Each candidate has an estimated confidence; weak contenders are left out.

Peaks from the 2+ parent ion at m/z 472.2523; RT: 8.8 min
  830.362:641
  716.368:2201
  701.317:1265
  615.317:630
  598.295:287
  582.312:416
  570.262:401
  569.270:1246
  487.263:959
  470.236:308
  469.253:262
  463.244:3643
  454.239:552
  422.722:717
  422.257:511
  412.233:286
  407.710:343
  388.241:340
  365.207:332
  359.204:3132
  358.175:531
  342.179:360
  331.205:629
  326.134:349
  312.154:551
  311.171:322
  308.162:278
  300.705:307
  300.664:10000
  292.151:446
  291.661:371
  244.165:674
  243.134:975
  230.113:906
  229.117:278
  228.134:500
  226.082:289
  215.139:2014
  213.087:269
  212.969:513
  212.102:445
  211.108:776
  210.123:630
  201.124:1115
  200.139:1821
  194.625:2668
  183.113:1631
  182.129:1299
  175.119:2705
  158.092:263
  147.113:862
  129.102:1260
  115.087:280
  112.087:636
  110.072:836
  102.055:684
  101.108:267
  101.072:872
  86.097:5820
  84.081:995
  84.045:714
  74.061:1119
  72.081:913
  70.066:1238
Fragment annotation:
70.066: imm. P
72.081: imm. V
74.061: imm. T
84.045: imm. Q-NH3
101.072: a(1)
112.087: imm. R-NH3
158.092: y(1)-NH3
175.119: y(1)
200.139: a(2)
210.123: b(2)-H2O
211.108: b(2)-NH3
228.134: b(2)
308.162: y(5)^2+
311.171: b(3)-H2O
312.154: b(3)-NH3
342.179: y(3)-NH3
358.175: TQQ internal
359.204: y(3)
463.244: p-H2O^2+
469.253: y(4)-H2O
470.236: y(4)-NH3
487.263: y(4)
598.295: y(5)-NH3
615.317: y(5)
716.368: y(6)
Candidates, best first:
- QVTQQPSR (99%)
Calculated mass: 942.4883 Da
Share of listed intensity explained: 37%
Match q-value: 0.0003
Species: Bos taurus
Order taken from the database: Q1-V2, P6-S7

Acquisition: The sample is from Bos taurus. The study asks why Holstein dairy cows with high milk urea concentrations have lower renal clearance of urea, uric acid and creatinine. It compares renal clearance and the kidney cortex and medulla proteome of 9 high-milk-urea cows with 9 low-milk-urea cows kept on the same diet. Sample conditions: strain: German Holstein; material: kidney cortex and medulla; medium: total mixed ration, 15% crude protein. Proteins were digested with trypsin. For these measurements the instrument was Q Exactive HF.